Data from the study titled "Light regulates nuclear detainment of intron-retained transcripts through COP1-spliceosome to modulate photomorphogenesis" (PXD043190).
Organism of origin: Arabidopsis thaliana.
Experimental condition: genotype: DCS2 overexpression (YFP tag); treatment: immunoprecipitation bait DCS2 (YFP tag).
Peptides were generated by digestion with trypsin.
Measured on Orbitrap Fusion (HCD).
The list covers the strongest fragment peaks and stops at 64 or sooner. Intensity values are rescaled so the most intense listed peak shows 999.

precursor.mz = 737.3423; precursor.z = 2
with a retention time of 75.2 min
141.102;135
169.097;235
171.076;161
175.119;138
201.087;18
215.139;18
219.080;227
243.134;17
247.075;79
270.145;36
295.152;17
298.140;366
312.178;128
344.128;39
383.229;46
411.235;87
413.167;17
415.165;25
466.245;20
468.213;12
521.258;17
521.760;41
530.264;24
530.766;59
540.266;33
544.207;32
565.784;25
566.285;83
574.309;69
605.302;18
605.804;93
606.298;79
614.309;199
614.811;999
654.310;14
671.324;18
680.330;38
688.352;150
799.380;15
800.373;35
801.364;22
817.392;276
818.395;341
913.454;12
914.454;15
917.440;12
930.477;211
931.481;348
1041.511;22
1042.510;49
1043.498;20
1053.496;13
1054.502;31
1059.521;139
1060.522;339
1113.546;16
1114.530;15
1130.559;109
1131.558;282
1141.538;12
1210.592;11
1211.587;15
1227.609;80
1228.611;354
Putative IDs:
1) DMPAEIENYVHR, probability 99%
Chemical formula: C63H96N18O21S | Monoisotopic mass: 1472.6718 Da | Peptide ends: one end was not made by the enzyme | Order not fixed by the main ion series: D1-M2, Y9-V10
Marked peaks: 175.119 (y1); 219.080 (a2); 247.075 (b2); 295.152 (y2-NH3); 298.140 (int(PAE)); 312.178 (y2); 344.128 (b3); 415.165 (b4); 521.258 (y8-H2O^2+); 530.264 (y8^2+); 540.266 (int(PAEIE)); 544.207 (b5); 565.784 (y9^2+); 574.309 (y4); 605.302 (y10-H2O^2+); 614.309 (y10^2+); 654.310 (int(PAEIEN)); 671.324 (y5-NH3); 688.352 (y5); 799.380 (y6-H2O); 800.373 (y6-NH3); 817.392 (y6); 913.454 (y7-NH3); 930.477 (y7); 1041.511 (y8-H2O); 1059.521 (y8); 1130.559 (y9); 1210.592 (y10-NH3); 1211.587 (y10-NH3 isotope); 1227.609 (y10)